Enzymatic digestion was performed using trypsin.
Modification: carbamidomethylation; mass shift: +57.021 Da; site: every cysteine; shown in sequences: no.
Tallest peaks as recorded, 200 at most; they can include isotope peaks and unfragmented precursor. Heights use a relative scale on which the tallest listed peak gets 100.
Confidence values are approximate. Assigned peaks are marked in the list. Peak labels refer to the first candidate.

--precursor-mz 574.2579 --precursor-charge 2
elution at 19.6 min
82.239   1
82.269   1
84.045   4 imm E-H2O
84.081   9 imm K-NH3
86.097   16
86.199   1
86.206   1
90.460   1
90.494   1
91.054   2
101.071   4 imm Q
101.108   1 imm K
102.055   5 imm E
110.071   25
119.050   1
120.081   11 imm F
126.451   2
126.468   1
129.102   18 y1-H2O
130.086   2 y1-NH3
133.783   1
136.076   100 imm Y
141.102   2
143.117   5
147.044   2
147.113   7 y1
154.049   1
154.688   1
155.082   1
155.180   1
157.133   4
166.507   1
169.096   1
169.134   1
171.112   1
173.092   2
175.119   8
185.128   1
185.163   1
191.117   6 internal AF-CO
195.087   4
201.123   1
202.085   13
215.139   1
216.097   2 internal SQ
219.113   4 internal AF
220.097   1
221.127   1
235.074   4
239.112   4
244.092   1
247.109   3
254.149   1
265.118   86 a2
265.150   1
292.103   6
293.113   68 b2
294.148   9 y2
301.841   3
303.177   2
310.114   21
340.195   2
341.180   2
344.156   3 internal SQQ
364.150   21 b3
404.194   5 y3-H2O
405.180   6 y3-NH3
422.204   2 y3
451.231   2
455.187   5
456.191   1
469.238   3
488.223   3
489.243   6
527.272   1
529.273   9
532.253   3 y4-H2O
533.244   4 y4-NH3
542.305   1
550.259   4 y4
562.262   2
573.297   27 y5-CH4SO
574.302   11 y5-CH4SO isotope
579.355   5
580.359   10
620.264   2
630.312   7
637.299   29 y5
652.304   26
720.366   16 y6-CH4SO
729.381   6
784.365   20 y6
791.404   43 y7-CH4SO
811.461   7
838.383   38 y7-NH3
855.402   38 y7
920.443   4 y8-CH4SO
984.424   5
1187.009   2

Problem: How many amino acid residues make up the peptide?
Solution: The peptide has 9 residues.

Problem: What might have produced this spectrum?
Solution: {"YEAFSQQM[Oxidation]K": "almost certain"}